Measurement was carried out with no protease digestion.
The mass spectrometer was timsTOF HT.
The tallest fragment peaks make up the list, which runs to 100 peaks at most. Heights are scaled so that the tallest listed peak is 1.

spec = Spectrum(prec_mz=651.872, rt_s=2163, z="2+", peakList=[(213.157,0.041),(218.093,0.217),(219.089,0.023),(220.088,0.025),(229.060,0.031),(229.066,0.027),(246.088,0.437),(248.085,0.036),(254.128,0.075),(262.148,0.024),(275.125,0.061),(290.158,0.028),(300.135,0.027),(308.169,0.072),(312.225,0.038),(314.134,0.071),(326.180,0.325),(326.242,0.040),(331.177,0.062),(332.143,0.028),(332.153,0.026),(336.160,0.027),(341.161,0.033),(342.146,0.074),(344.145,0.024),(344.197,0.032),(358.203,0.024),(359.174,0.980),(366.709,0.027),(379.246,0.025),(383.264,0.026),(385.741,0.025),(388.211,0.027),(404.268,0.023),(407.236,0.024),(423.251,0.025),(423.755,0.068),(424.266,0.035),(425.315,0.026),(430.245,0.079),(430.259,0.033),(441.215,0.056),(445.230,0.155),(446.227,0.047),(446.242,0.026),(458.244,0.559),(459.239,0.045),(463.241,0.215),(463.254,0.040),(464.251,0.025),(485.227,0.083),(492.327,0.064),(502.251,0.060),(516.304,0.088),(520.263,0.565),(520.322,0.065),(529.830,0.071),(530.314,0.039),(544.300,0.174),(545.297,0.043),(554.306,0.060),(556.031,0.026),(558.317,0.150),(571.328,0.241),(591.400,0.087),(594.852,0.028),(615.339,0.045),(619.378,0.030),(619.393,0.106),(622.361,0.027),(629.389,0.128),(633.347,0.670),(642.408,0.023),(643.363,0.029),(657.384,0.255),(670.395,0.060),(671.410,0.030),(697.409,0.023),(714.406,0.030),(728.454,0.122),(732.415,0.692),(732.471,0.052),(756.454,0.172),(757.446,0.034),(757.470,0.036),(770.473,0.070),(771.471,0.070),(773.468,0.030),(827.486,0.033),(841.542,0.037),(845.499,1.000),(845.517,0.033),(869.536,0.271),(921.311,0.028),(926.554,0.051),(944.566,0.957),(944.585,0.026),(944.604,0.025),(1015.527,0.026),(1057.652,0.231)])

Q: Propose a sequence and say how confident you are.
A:
  NMIVIVLGHHLG (prob. 0.99)

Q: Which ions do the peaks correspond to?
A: int(IV) (213.157), a2 (218.093), b2-NH3 (229.066), b2 (246.088), int(HH) (275.125), y3-H2O (308.169), int(VIV) (312.225), y3 (326.180), int(IVI) (326.242), a3 (331.177), b3-H2O (341.161), b3-NH3 (342.146), b3 (359.174), y7++ (366.709), int(IVLG) (383.264), int(HHL) (388.211), y8++ (423.251), int(IVIV) (425.315), a4 (430.245), b4-NH3 (441.215), y4-H2O (445.230), b4 (458.244), y4 (463.241), y5 (520.263), b5-NH3 (554.306), b5 (571.328), y11++ (594.852), y6 (633.347), p-NH3++ (643.363), b6 (670.395), y7 (732.415), y8 (845.499), y9 (944.566), y10 (1057.652)